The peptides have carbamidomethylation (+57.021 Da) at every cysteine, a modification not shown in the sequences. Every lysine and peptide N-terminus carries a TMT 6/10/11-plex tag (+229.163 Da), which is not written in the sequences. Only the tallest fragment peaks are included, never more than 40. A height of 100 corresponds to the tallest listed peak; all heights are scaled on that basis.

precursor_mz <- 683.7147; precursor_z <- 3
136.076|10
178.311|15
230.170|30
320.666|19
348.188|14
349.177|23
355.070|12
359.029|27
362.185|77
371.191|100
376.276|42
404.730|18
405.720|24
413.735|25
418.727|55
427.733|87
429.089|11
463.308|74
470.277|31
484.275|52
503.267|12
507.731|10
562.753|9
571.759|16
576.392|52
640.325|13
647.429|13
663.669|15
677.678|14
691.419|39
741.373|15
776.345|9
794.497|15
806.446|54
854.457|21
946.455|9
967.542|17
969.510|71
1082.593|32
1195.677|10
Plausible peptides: {"EQH[Oxidation]TLIIYDDLSK": "very low, 30%"}
Neutral mass: 2048.122 Da
Peaks accounted for:
136.076 → immonium Y
230.170 → tag ion
320.666 → b3++
362.185 → b4-H2O++
371.191 → b4++
376.276 → y1
418.727 → b5-H2O++
427.733 → b5++
463.308 → y2
484.275 → b6++
576.392 → y3
640.325 → b3
691.419 → y4
741.373 → b4
806.446 → y5
854.457 → b5
967.542 → b6
969.510 → y6
1082.593 → y7
1195.677 → y8

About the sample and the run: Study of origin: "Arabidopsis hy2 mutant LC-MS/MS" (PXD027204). The specimen is from Arabidopsis thaliana. The sample: strain: Col-4; material: seedlings; genotype: wild type; medium: half-strength Murashige and Skoog, 1% sucrose, agar; fraction: 5. Protease used: trypsin. Peptides were fragmented with HCD and the spectra were recorded on Orbitrap Fusion Lumos.